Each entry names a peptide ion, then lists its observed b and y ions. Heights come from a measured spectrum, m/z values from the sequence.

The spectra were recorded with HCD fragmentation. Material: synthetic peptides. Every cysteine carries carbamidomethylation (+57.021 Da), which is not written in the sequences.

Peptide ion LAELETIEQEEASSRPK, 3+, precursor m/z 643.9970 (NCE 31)
147.113 305 y1
185.128 720 b2
244.166 178 y2
314.171 506 b3
400.267 59 y3
427.255 79 b4
487.299 97 y4
516.259 79 y9^2+
556.298 50 b5
574.331 217 y5
580.781 193 y10^2+
637.323 176 y11^2+
645.368 290 y6
657.345 50 b6
687.847 530 y12^2+
752.368 692 y13^2+
774.410 219 y7
808.910 651 y14^2+
873.431 999 y15^2+
903.453 193 y8
908.950 543 y16^2+
1031.512 168 y9
1160.554 234 y10
1273.638 67 y11
1374.686 60 y12

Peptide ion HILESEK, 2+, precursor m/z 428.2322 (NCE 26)
147.113 481 y1
251.150 717 b2
363.187 228 y3
605.314 844 y5
709.352 194 b6
718.398 999 y6

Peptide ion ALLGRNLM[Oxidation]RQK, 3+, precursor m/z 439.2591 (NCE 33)
147.113 21 y1
185.128 181 b2
275.171 10 y2
298.213 2 b3
346.200 4 y5^2+
403.221 2 y6^2+
431.272 20 y3
443.252 4 b8^2+
481.272 11 y7^2+
509.782 373 y8^2+
511.335 4 b5
566.324 999 y9^2+
578.308 14 y4
585.332 4 b10^2+
622.866 147 y10^2+
625.378 10 b6
691.392 6 y5
805.435 10 y6

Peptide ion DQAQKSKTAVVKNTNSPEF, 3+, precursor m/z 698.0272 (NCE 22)
166.086 234 y1
244.093 129 b2
295.129 25 y2
315.130 41 b3
392.182 675 y3
443.188 27 b4
444.233 44 b8^2+
479.214 113 y4
479.751 61 b9^2+
529.285 138 b10^2+
571.283 17 b5
578.820 106 b11^2+
593.257 23 y5
642.867 71 b12^2+
653.836 22 y12^2+
699.889 25 b13^2+
750.412 62 b14^2+
786.410 39 b7
807.434 240 b15^2+
825.446 36 y15^2+
850.950 999 b16^2+
887.458 16 b8
899.476 25 b17^2+
924.994 65 y17^2+
936.442 74 y8
963.998 348 b18^2+
1035.510 82 y9
1057.564 23 b10
1134.579 36 y10
1156.632 17 b11
1205.616 16 y11

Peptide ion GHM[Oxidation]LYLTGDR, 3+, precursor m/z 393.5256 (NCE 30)
175.119 375 y1
195.088 220 b2
224.611 54 y4^2+
290.146 41 y2
342.123 546 b3
347.167 466 y3
448.215 999 y4
455.207 464 b4
561.299 344 y5
618.270 218 b5
731.354 27 b6

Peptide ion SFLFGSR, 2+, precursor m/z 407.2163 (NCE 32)
175.119 165 y1
233.624 7 y4^2+
235.108 510 b2
262.151 26 y2
290.166 6 y5^2+
319.172 394 y3
348.192 31 b3
466.241 999 y4
579.325 972 y5
726.393 19 y6

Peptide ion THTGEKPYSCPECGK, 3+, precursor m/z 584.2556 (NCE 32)
147.113 50 y1
204.134 101 y2
239.114 999 b2
295.634 55 y5^2+
340.162 117 b3
364.165 201 y3
375.649 23 y6^2+
376.190 29 b7^2+
457.722 25 b8^2+
493.208 20 y4
526.226 71 b5
549.223 186 y9^2+
581.253 36 b10^2+
590.260 510 y5
613.271 168 y10^2+
654.321 51 b6
677.792 20 y11^2+
694.301 25 b12^2+
706.303 205 y12^2+
750.291 146 y6
756.827 831 y13^2+
837.323 335 y7
1000.386 157 y8
1097.439 602 y9